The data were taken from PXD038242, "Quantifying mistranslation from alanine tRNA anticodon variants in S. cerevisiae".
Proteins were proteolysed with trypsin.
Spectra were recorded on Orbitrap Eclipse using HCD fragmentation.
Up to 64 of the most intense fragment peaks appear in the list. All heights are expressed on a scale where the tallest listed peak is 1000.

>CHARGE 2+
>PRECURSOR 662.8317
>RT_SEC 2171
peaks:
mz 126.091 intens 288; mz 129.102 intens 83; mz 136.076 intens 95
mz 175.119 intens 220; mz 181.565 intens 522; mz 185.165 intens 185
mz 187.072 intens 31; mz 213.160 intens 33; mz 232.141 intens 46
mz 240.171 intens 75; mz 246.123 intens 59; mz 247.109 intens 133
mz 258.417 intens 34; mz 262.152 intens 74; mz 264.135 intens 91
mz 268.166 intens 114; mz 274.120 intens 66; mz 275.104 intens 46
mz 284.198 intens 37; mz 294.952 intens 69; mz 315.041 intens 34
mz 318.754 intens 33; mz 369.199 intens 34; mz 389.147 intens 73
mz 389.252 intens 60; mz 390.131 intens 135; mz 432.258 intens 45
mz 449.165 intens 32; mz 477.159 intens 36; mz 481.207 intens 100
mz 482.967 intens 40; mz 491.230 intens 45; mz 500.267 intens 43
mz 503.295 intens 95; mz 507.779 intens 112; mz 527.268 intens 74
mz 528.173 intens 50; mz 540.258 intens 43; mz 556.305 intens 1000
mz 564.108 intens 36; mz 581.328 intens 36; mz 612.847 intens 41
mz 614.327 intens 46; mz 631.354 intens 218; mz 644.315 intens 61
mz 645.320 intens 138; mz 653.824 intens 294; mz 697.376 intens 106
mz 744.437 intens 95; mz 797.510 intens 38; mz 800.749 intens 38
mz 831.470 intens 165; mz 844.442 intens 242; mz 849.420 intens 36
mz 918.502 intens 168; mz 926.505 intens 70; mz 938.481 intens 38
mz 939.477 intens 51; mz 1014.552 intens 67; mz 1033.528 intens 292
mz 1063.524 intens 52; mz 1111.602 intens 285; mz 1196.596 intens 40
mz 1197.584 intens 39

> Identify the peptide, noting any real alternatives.
* QYDSSIQNLTR (prob. 99%)

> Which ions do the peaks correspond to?
p-H2O++ at 653.824 | y(9)+ at 1033.528 | y(1)+ at 175.119 | y(5)+ at 631.354 | y(8)+ at 918.502 | y(7)+ at 831.470 | b(3)-NH3+ at 390.131 | y(4)+ at 503.295 | y(6)+ at 744.437 | imm. Y at 136.076 | a(2)+ at 264.135 | b(3)-H2O+ at 389.147 | b(2)-H2O+ at 274.120 | y(3)+ at 389.252 | y(5)-NH3+ at 614.327 | b(2)-NH3+ at 275.104 | y(10)+ at 1196.596 | b(4)-NH3+ at 477.159

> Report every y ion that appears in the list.
y1, y3, y4, y5, y6, y7, y8, y9 and y10.

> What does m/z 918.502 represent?
The signal at m/z 918.502 corresponds to y(8)+, namely the last 8 residues (SSIQNLTR), charge 1+.

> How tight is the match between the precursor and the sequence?
Calculated m/z: 662.8282; error: +5.2 ppm.